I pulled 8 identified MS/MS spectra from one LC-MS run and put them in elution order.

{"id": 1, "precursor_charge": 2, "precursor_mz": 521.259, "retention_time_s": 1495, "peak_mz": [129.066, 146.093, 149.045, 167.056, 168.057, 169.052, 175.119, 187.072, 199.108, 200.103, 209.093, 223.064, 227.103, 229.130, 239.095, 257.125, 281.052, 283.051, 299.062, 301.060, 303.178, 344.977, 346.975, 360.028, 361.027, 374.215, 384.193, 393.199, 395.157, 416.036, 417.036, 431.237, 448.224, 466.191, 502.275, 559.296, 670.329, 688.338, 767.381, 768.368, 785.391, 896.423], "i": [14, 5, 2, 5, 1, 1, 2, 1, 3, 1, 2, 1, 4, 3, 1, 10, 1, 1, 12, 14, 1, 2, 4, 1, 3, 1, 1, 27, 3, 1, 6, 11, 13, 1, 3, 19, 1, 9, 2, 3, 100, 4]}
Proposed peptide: GAQPEGAGAQR [99%]
Species: Homo sapiens
Annotated peaks: 175.119: y1 | 303.178: y2 | 374.215: y3 | 431.237: y4 | 502.275: y5 | 559.296: y6 | 688.338: y7 | 785.391: y8 | 393.199: y8²⁺ | 129.066: b2 | 257.125: b3 | 670.329: y7-H2O | 767.381: y8-H2O | 768.368: y8-NH3 | 384.193: y8-H2O²⁺ | 896.423: y9-NH3 | 448.224: y9-H2O²⁺ | 466.191: b5-NH3 | 229.130: a3 | 187.072: internal EG | 199.108: internal PE-CO | 200.103: internal AQ | 209.093: internal PE-H2O | 227.103: internal PE

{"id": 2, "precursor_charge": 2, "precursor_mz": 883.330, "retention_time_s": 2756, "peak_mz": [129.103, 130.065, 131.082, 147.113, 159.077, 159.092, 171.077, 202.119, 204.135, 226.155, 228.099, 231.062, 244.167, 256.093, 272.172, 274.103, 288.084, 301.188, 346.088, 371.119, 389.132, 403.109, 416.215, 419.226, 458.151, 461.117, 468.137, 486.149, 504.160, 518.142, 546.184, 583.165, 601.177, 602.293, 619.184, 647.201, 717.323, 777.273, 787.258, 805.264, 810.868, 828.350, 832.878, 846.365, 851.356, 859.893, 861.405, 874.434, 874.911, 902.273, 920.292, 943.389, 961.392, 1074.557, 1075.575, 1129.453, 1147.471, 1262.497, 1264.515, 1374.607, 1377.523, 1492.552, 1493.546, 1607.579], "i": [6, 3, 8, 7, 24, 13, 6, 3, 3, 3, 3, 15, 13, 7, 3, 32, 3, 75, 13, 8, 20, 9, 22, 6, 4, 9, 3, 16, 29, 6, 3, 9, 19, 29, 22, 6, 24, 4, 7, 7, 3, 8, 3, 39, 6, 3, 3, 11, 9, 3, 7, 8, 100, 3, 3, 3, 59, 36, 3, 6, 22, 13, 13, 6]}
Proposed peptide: TGDDDDWDEDWDGPK [99%]
Species: Homo sapiens
Annotated peaks: 147.113: y1 | 244.167: y2 | 301.188: y3 | 416.215: y4 | 602.293: y5 | 717.323: y6 | 846.365: y7 | 961.392: y8 | 1147.471: y9 | 1262.497: y10 | 1377.523: y11 | 1492.552: y12 | 1607.579: y13 | 159.077: b2 | 274.103: b3 | 389.132: b4 | 504.160: b5 | 619.184: b6 | 805.264: b7 | 920.292: b8 | 129.103: y1-H2O | 226.155: y2-H2O | 828.350: y7-H2O | 943.389: y8-H2O | 1129.453: y9-H2O | 256.093: b3-H2O | 371.119: b4-H2O | 486.149: b5-H2O | 601.177: b6-H2O | 787.258: b7-H2O | 902.273: b8-H2O | 131.082: a2 | 777.273: a7 | 231.062: internal DD | 288.084: internal GDD | 346.088: internal DDD | 403.109: internal GDDD | 461.117: internal DDDD | 546.184: internal DWDE | 159.092: immonium W | 1493.546: y12 M+1

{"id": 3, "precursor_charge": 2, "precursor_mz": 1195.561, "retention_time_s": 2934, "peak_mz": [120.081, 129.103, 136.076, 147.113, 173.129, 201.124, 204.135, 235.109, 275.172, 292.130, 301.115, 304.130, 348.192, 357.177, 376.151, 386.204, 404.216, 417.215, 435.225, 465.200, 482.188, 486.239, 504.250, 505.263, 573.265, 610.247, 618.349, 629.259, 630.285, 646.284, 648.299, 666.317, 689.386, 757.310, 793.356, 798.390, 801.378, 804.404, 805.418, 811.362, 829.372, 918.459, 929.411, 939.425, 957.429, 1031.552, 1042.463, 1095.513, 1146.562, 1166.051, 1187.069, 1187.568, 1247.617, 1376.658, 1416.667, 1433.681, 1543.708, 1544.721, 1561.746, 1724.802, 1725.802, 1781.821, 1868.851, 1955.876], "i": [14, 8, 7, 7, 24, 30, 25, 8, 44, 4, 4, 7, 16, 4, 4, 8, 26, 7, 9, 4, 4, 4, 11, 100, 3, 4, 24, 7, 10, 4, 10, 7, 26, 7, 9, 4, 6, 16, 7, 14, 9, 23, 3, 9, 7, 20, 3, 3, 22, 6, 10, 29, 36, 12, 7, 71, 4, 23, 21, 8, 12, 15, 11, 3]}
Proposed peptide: TVFSSSGYQGETDLNDAITEAGK [99%]
Species: Homo sapiens
Annotated peaks: 147.113: y1 | 204.135: y2 | 275.172: y3 | 404.216: y4 | 505.263: y5 | 618.349: y6 | 689.386: y7 | 804.404: y8 | 918.459: y9 | 1031.552: y10 | 1146.562: y11 | 1247.617: y12 | 1376.658: y13 | 1433.681: y14 | 1561.746: y15 | 1724.802: y16 | 1781.821: y17 | 1868.851: y18 | 1955.876: y19 | 201.124: b2 | 348.192: b3 | 435.225: b4 | 666.317: b7 | 829.372: b8 | 957.429: b9 | 129.103: y1-H2O | 386.204: y4-H2O | 1416.667: y14-NH3 | 1544.721: y15-NH3 | 417.215: b4-H2O | 504.250: b5-H2O | 648.299: b7-H2O | 811.362: b8-H2O | 939.425: b9-H2O | 173.129: a2 | 801.378: a8 | 235.109: internal FS | 292.130: internal YQ | 301.115: internal NDA | 120.081: immonium F | 136.076: immonium Y | 1725.802: y16 M+1

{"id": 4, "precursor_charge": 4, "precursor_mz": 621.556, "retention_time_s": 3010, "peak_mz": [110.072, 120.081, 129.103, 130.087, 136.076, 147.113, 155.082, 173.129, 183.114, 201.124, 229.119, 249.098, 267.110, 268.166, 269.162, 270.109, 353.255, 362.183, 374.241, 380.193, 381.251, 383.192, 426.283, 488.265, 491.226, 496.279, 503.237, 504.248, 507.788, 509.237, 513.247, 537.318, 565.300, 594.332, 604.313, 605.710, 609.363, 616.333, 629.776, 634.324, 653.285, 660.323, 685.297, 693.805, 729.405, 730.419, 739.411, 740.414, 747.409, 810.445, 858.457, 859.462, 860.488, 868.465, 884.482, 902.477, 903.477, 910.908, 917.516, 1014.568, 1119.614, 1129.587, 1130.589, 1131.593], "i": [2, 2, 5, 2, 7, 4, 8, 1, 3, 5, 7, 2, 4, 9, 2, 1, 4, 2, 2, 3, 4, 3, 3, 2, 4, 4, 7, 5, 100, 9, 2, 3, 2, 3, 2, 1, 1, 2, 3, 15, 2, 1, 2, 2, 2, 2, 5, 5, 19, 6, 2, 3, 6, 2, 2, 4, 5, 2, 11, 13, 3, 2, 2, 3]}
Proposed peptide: (carb)-GGFGSDFGGSGSGKLDPGLIMEQVK [90%]
Species: Homo sapiens
Annotated peaks: 147.113: y1 | 374.241: y3 | 634.324: y5 | 747.409: y6 | 860.488: y7 | 917.516: y8 | 1014.568: y9 | 507.788: y9²⁺ | 1129.587: y10 | 565.300: y10²⁺ | 858.457: y17²⁺ | 129.103: y1-H2O | 130.087: y1-NH3 | 729.405: y6-H2O | 155.082: internal PG | 201.124: internal LD-CO | 229.119: internal LD | 268.166: internal PGL | 270.109: internal DPG | 381.251: internal PGLI | 383.192: internal LDPG | 120.081: immonium F

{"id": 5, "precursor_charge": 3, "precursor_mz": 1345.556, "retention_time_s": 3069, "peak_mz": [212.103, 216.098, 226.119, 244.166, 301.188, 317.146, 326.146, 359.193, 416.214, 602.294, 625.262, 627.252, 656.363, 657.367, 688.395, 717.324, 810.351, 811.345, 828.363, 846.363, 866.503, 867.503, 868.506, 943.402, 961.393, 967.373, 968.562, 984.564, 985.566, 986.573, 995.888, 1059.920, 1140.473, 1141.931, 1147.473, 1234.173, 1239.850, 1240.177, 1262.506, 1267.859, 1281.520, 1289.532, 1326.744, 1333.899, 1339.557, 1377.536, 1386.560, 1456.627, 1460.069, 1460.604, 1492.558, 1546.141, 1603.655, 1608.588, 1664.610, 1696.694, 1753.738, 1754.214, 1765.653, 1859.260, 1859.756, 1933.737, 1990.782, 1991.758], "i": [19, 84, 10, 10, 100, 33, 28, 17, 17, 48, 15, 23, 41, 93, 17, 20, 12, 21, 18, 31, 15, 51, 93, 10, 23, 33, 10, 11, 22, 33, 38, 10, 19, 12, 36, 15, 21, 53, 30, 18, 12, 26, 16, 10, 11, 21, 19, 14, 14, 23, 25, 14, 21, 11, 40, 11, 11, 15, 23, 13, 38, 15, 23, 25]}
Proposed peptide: TNTPNNWDTAFGHPQAYQGPATGDDDDWDEDWDGPK with an M+1 precursor [90%]
Species: Homo sapiens
Annotated peaks: 244.166: y2 | 301.188: y3 | 416.214: y4 | 602.294: y5 | 717.324: y6 | 846.363: y7 | 961.393: y8 | 1147.473: y9 | 1262.506: y10 | 1377.536: y11 | 1492.558: y12 | 1664.610: y14 | 1765.653: y15 | 1933.737: y17 | 967.373: y17²⁺ | 1990.782: y18 | 995.888: y18²⁺ | 1059.920: y19²⁺ | 1289.532: y23²⁺ | 1546.141: y28²⁺ | 1603.655: y29²⁺ | 1696.694: y30²⁺ | 1753.738: y31²⁺ | 1859.260: y33²⁺ | 1239.850: y33³⁺ | 216.098: b2 | 317.146: b3 | 828.363: b7 | 943.402: b8 | 1456.627: b13 | 625.262: b6-NH3 | 810.351: b7-H2O | 811.345: b7-NH3 | 1339.557: precursor-NH3³⁺ | 212.103: internal PN | 226.119: internal PQ | 326.146: internal PNN | 627.252: internal PNNWD | 1240.177: y33³⁺ M+1 | 1859.756: y33²⁺ M+1

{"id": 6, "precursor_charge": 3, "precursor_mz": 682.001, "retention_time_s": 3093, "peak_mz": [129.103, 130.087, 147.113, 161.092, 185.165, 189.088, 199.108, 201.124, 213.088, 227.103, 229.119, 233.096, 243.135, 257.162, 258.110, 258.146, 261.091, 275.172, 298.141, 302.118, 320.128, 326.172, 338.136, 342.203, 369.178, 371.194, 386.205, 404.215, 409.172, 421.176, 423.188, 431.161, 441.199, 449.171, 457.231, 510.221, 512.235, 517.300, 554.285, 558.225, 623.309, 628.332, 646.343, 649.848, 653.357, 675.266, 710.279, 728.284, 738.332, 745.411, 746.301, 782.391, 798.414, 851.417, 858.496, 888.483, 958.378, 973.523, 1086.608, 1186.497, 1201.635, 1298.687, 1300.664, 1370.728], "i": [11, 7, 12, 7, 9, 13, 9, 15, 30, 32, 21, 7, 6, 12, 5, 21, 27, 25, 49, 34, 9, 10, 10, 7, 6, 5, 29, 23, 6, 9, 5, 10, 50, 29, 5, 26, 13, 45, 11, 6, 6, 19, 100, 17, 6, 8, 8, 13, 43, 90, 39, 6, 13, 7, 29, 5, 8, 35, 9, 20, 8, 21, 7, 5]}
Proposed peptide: STMEPEAPDLDLVEIEQK [99%]
Species: Homo sapiens
Annotated peaks: 147.113: y1 | 275.172: y2 | 404.215: y3 | 517.300: y4 | 646.343: y5 | 745.411: y6 | 858.496: y7 | 973.523: y8 | 1086.608: y9 | 1201.635: y10 | 1298.687: y11 | 649.848: y11²⁺ | 798.414: y14²⁺ | 189.088: b2 | 320.128: b3 | 449.171: b4 | 675.266: b6 | 746.301: b7 | 958.378: b9 | 1186.497: b11 | 129.103: y1-H2O | 130.087: y1-NH3 | 257.162: y2-H2O | 258.146: y2-NH3 | 386.205: y3-H2O | 628.332: y5-H2O | 302.118: b3-H2O | 431.161: b4-H2O | 161.092: a2 | 421.176: a4 | 199.108: internal EP-CO | 201.124: internal DL-CO | 213.088: internal PD | 227.103: internal EP | 229.119: internal DL | 233.096: internal TM | 243.135: internal EI | 258.110: internal EQ | 261.091: internal ME | 298.141: internal PEA | 326.172: internal PDL | 342.203: internal LDL | 371.194: internal IEQ | 441.199: internal PDLD | 457.231: internal DLDL | 510.221: internal PEAPD | 554.285: internal PDLDL | 623.309: internal PEAPDL | 653.357: internal PDLDLV

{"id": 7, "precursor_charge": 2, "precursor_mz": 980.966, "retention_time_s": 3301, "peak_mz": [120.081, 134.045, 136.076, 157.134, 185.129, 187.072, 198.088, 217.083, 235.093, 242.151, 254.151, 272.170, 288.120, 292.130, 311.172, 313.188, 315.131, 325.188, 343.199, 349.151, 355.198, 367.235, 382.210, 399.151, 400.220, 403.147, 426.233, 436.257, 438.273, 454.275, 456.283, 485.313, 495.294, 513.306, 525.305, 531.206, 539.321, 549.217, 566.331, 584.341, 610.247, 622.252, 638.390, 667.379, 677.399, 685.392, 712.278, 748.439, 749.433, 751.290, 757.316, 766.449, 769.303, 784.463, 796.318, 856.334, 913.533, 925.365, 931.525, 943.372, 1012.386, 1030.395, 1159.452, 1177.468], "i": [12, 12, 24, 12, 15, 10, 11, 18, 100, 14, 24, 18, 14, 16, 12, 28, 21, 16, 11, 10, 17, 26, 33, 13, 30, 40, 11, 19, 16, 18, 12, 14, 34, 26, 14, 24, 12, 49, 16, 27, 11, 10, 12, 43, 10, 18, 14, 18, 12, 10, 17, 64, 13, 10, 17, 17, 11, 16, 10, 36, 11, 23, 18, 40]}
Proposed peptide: ALQSLATVFSSSGYQGETD [99%]
Species: Homo sapiens
Annotated peaks: 134.045: y1 | 235.093: y2 | 549.217: y5 | 712.278: y6 | 769.303: y7 | 856.334: y8 | 943.372: y9 | 1030.395: y10 | 1177.468: y11 | 185.129: b2 | 313.188: b3 | 400.220: b4 | 513.306: b5 | 584.341: b6 | 685.392: b7 | 784.463: b8 | 931.525: b9 | 217.083: y2-H2O | 403.147: y4-H2O | 531.206: y5-H2O | 751.290: y7-H2O | 925.365: y9-H2O | 1012.386: y10-H2O | 1159.452: y11-H2O | 382.210: b4-H2O | 495.294: b5-H2O | 566.331: b6-H2O | 667.379: b7-H2O | 766.449: b8-H2O | 157.134: a2 | 485.313: a5 | 187.072: internal GE | 242.151: internal LQ | 288.120: internal GET | 292.130: internal YQ | 315.131: internal QGE | 349.151: internal GYQ | 120.081: immonium F | 136.076: immonium Y

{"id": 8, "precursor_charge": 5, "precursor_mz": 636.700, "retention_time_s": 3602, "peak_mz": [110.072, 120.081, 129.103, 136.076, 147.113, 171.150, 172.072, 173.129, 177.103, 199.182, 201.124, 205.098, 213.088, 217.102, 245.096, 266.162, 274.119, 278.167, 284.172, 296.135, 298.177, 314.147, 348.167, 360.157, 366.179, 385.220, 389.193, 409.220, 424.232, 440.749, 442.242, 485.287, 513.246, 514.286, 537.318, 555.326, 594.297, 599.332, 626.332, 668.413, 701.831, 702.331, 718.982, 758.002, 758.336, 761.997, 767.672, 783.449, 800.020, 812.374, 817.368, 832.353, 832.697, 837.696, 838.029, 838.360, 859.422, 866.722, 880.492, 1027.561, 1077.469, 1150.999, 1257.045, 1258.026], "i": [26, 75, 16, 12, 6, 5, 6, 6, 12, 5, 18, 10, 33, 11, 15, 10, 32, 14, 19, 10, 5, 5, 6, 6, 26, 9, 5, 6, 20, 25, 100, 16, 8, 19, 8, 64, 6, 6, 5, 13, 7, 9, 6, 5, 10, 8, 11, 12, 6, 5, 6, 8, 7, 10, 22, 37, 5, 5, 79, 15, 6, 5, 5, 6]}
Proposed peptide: LHFLM(ox)EC(cam)NHEYKGFLGC(cam)FPDIIGTHK [90%]
Species: Homo sapiens
Annotated peaks: 147.113: y1 | 284.172: y2 | 385.220: y3 | 442.242: y4 | 555.326: y5 | 278.167: y5²⁺ | 668.413: y6 | 880.492: y8 | 440.749: y8²⁺ | 1027.561: y9 | 514.286: y9²⁺ | 594.297: y10²⁺ | 838.029: b20³⁺ | 129.103: y1-H2O | 266.162: y2-H2O | 424.232: y4-H2O | 537.318: y5-H2O | 177.103: internal GF-CO | 205.098: internal GF | 213.088: internal PD | 296.135: internal GTH | 360.157: internal FPD | 409.220: internal IGTH | 110.072: immonium H | 120.081: immonium F | 136.076: immonium Y | 838.360: b20³⁺ M+1

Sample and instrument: The sample is from Homo sapiens. For these spectra the fragmentation method was HCD.